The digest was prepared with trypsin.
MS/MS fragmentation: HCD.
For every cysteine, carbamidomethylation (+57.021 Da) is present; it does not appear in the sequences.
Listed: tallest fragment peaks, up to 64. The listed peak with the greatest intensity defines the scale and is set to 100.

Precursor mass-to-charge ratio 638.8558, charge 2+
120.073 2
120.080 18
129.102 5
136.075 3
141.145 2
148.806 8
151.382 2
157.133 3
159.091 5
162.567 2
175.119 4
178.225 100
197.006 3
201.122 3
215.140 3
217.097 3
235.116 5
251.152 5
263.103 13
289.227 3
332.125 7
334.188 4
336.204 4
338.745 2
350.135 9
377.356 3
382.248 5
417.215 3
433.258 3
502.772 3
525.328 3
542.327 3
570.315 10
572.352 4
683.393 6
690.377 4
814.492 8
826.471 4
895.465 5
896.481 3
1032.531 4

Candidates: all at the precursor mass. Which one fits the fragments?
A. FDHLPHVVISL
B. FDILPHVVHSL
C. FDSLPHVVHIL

C

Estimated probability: 0.99
Fragment assignments:
Imm-F	120.080
b(2)	263.103
b(3)-H2O	332.125
internal PHV	334.188
internal HVV	336.204
b(3)	350.135
y(3)	382.248
internal PHVV	433.258
internal PHVVH	570.315
y(7)	814.492
b(8)	895.465
b(9)	1032.531